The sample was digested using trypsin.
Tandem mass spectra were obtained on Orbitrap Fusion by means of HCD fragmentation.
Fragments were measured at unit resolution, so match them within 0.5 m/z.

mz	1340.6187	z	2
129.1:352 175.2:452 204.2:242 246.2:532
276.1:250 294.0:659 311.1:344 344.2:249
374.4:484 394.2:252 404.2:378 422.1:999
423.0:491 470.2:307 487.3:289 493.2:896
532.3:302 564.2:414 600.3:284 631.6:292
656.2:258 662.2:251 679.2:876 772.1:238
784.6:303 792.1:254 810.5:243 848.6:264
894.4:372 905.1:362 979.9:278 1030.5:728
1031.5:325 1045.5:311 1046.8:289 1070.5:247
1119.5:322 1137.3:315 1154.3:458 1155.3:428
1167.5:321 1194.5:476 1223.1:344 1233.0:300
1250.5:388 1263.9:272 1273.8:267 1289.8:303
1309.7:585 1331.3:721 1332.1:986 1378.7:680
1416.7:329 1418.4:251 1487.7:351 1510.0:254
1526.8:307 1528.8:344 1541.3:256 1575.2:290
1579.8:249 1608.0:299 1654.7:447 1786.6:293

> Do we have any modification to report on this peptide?
Yes. Mods: oxidation on M9.

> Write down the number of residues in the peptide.
23 amino acid residues.

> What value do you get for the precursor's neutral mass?
Neutral mass = 2 × (m/z − 1.00728) = 2679.223 Da.

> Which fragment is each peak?
175.2 is y1; 246.2 is y2; 374.4 is y3; 394.2 is b3; 487.3 is y4; 600.3 is y5; 1030.5 is y9; 1031.5 is y9+i; 1137.3 is b10-18; 1154.3 is b20^2; 1331.3 is p-18^2; 1378.7 is y12; 1487.7 is b13; 1654.7 is y14; 1786.6 is b16-18

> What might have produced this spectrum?
HQQAADNNM[Oxidation]EFANYGPFELLQAR
Estimated confidence: very high, 98%